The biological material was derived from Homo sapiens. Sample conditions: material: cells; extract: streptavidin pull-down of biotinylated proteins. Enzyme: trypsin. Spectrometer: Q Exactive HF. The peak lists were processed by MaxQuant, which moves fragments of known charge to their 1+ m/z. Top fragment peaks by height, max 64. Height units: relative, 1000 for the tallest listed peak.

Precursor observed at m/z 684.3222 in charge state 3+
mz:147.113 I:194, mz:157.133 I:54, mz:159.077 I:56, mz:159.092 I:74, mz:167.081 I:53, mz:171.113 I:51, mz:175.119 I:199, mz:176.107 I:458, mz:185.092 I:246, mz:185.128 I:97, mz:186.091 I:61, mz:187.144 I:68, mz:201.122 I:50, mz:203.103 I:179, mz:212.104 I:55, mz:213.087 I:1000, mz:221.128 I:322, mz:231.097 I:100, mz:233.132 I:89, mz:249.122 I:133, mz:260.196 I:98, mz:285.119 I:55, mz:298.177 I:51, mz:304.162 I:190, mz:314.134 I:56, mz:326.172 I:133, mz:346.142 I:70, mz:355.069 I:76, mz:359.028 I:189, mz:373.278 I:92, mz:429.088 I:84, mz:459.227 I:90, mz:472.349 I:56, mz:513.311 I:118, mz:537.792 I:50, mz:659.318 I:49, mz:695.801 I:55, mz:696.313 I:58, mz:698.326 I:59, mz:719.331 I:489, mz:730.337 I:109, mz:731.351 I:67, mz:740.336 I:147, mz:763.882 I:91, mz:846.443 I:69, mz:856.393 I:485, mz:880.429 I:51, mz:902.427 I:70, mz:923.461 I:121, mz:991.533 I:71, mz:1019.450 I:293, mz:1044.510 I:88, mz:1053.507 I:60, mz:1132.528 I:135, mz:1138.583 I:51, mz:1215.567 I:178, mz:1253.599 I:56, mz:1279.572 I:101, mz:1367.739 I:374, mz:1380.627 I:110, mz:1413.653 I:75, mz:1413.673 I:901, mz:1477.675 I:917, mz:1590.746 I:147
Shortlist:
- FTPDIPTM[+15.9949]LYHGTQEER - 99%
Elemental formula: C90H135N23O30S; Calculated mass: 2049.9466 Da; Explained intensity: 49%; Cleavages seen: 11 of 16; Taxon: Homo sapiens; Neutral mass: 2049.945 Da
Peak annotations:
175.119,y(1)+
221.128,a(2)+
249.122,b(2)+
304.162,y(2)+
314.134,int TPD
326.172,int PDI
346.142,int PTM[+15.9949]
459.227,int IPTM[+15.9949]
719.331,y(6)+
730.337,y(12)-H2O++
856.393,y(7)+
1019.450,y(8)+
1132.528,y(9)+
1215.567,y(10)-CH4SO+
1279.572,y(10)+
1380.627,y(11)+
1413.673,y(12)-CH4SO+
1477.675,y(12)+
1590.746,y(13)+